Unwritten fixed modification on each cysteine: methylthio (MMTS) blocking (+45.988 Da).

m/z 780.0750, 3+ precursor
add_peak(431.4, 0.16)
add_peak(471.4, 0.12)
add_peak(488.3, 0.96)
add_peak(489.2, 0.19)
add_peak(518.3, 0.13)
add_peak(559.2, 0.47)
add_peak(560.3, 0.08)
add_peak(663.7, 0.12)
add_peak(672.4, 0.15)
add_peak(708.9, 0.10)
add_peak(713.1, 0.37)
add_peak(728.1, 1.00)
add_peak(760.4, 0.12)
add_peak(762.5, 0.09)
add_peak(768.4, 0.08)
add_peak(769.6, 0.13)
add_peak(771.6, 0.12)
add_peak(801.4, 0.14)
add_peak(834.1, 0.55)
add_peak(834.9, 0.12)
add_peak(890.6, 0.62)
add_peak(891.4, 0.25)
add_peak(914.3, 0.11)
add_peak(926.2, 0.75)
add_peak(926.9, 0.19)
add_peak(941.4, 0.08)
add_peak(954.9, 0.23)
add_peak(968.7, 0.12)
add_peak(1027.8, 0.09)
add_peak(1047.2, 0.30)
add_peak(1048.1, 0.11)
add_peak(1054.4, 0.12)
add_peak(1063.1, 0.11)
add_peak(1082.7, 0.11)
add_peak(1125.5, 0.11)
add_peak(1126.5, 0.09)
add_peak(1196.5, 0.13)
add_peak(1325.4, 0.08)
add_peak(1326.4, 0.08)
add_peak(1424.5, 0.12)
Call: YLAAVMEYLAAEVLELAGNAAR 0.99
PTMs: none
Formula: C105H168N26O32S
Monoisotopic mass: 2337.2039 Da
Precursor error: -0.3 ppm
Explained intensity: 72%
Precursor neutral mass: 2337.203 Da
Identified fragments:
431.4 → y4
471.4 → b8²⁺ or y5-NH3
488.3 → y5
489.2 → y5 M+1
518.3 → b5
559.2 → y6
560.3 → y6 M+1
663.7 → b12²⁺
672.4 → y7
713.1 → b13²⁺
760.4 → b7-H2O or b14-H2O²⁺
769.6 → b14²⁺
801.4 → y8
834.1 → b15²⁺
890.6 → b16²⁺
914.3 → y9
926.2 → b17²⁺
941.4 → b8
954.9 → b18²⁺
1047.2 → b20²⁺
1054.4 → b9
1082.7 → b21²⁺
1125.5 → b10
1126.5 → b10 M+1
1196.5 → b11
1424.5 → b13

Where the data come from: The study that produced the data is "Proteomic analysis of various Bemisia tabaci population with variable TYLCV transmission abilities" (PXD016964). organism=Bemisia tabaci. Sample details: material: whole adult insects; medium: cotton seedlings. Protease for the digest: trypsin. Note that the instrument was LTQ Orbitrap Velos. The fragment scans are low resolution (about ±0.5 m/z).